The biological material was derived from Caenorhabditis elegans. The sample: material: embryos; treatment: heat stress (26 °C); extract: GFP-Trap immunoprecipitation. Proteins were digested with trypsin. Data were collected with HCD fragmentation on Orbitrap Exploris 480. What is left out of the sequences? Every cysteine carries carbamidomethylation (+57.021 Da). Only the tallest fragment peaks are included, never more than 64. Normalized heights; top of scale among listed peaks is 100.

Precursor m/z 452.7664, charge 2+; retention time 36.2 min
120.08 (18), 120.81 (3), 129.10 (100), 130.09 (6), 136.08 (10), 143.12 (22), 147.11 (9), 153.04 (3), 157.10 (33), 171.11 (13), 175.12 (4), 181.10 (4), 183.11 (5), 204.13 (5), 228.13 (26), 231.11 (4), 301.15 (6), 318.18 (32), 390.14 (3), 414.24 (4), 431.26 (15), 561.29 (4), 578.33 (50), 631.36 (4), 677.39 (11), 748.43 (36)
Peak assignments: 129.10 a2, 578.33 y5, 748.43 y7, 157.10 b2, 318.18 y3, 228.13 b3, 143.12 VA-CO internal, 120.08 imm(F), 431.26 y4, 171.11 VA internal, 677.39 y6, 147.11 y1, 130.09 y1-NH3, 301.15 y3-NH3, 204.13 y2, 414.24 y4-NH3
Proposed sequence: GVAVFLNGK
How sure: 99%
Molecular formula: C42H69N11O11; Error: +0.5 ppm; Share of listed intensity explained: 90%; Source protein: DNA topoisomerase 2 top-2 (top-2, Q23670); Organism: Caenorhabditis elegans; Stretches of unproven order: G1-V2